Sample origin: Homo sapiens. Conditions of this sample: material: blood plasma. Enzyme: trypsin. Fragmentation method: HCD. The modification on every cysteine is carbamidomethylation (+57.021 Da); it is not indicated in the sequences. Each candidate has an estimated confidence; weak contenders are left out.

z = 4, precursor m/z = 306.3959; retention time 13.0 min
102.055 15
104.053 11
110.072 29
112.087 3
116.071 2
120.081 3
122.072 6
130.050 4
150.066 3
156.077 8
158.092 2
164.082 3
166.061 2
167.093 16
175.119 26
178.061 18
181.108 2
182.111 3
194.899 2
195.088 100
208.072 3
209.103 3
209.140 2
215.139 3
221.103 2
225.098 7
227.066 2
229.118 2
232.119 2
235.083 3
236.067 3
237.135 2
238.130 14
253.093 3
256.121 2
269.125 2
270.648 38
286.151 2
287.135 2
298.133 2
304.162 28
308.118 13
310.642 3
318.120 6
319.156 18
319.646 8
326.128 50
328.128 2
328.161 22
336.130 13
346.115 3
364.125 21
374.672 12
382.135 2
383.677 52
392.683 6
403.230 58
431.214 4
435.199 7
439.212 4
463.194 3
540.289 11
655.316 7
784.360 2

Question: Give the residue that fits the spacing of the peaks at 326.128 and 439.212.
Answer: The gap equals 113.084 and corresponds to leucine or isoleucine (L/I), which has a residue mass of 113.084.

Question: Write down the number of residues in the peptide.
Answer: 10 residues in total.

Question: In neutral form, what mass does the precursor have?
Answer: From (m/z − 1.00728) × 4 we get 1221.554 Da.

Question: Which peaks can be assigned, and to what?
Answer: 175.119 is y1 | 304.162 is y2 | 403.230 is y3 | 540.289 is y4 | 270.648 is y4++ | 655.316 is y5 | 328.161 is y5++ | 784.360 is y6 | 392.683 is y6++ | 195.088 is b2 | 326.128 is b3 | 439.212 is b4 | 158.092 is y1-NH3 | 286.151 is y2-H2O | 287.135 is y2-NH3 | 319.156 is y5-H2O++ | 319.646 is y5-NH3++ | 383.677 is y6-H2O++ | 308.118 is b3-H2O | 167.093 is a2 | 298.133 is a3 | 209.140 is internal-HV-CO | 225.098 is internal-N(deam)H-CO | 229.118 is internal-VE | 237.135 is internal-HV | 253.093 is internal-N(deam)H | 364.125 is internal-EN(deam)H-H2O | 382.135 is internal-EN(deam)H | 102.055 is immonium E | 104.053 is immonium M | 110.072 is immonium H | 112.087 is immonium R-NH3

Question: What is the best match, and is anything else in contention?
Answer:
1. GHMLEN(deam)HVER, probability 99%